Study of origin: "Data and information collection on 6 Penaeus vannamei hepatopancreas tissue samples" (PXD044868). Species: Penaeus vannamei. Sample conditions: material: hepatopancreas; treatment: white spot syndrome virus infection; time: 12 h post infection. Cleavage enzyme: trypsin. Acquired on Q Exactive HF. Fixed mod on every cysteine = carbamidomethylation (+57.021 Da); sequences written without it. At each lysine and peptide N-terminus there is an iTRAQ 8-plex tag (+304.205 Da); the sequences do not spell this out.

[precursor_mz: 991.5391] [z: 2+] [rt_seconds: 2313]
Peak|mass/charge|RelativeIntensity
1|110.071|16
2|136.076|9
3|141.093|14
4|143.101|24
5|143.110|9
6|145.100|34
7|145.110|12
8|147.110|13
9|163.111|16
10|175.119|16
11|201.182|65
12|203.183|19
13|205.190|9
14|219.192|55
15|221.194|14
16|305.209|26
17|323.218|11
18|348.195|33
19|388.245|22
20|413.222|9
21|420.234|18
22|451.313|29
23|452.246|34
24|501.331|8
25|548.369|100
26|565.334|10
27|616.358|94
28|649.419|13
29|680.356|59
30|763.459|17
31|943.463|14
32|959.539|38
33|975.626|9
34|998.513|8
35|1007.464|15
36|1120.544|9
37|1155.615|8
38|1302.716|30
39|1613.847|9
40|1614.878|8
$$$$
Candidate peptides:
1. M(ox)LDPDDLVNTPK (confidence 99%)
Calculated mass: 1981.0652 Da | Backbone bonds with an ion: 9 of 11 | Source protein: Putative alpha-actinin, sarcomeric isoform X2 (C7M84_004825, A0A423TJG5) | Protein's organism: Penaeus vannamei | Residues the ladder does not order: P4-D6
Peaks accounted for: 305.209 -> whole tag | 451.313 -> y1 | 452.246 -> b1 | 501.331 -> b2-CH4SO | 548.369 -> y2 | 565.334 -> b2 | 616.358 -> b3-CH4SO | 649.419 -> y3 | 680.356 -> b3 | 763.459 -> y4 | 943.463 -> b6-CH4SO | 959.539 -> precursor-CH4SO++ | 1007.464 -> b6 | 1120.544 -> b7 | 1155.615 -> b8-CH4SO | 1302.716 -> y9